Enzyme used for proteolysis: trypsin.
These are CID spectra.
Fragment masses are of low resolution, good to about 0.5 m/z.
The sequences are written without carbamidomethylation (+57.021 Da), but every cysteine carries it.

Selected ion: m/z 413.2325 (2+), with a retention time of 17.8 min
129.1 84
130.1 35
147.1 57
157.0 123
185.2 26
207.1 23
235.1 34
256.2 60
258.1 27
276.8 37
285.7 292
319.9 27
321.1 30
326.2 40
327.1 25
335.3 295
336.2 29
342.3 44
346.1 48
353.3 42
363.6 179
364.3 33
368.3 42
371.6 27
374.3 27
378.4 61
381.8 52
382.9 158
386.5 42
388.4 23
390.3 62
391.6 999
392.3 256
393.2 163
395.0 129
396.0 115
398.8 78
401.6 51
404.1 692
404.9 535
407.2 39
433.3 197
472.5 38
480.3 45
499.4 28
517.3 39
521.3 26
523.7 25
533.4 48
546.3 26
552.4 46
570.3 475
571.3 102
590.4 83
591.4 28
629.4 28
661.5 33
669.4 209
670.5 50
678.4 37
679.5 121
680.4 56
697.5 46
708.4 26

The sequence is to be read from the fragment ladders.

Precursor m/z = 413.2325, charge = 2+, neutral mass = 824.450 Da.

y-ion series, C-terminus onward, starting at 19.018 (water plus a proton):
y1 147.1: +128.1 = K/Q
y3 346.1: +199.0 = a mass that would fit A + K/Q
y4 433.3: +87.2 = S
y5 570.3: +137.0 = H
y6 669.4: +99.1 = V
End of the y ladder to MH+: 156.1 = a mass that would fit R, or G + V

The b ladder begins at 1.007 (a proton) and is read from the N-terminus:
b 157.0: +156.0 = a mass that would fit R, or G + V
b 256.2: +99.2 = V
b 393.2: +137.0 = H
b 480.3: +87.1 = S
b 679.5: +199.2 = a mass that would fit A + K/Q
From the final b ion to the full peptide (MH+, water subtracted): 127.9 = K/Q

Partial sequence: [156.0 Da]VHS[199.2 Da](K/Q).

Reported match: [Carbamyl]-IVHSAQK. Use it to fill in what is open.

156.0 Da is [Carbamyl]-I, whose residues add up to 156.090.
199.2 Da is AQ, whose residues add up to 199.096.
Its calculated mass is 824.450 Da, and the precursor gives 824.450.

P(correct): 85%
Peak assignments:
129.1 → a1 or y1-H2O
147.1 → y1
157.0 → b1
256.2 → b2
258.1 → y2-NH3
285.7 → y5++
335.3 → y6++
346.1 → y3
393.2 → b3
404.1 → precursor-H2O++
433.3 → y4
480.3 → b4
533.4 → b5-H2O
570.3 → y5
571.3 → y5 iso1
669.4 → y6
670.5 → y6 iso1
679.5 → b6
680.4 → b6 iso1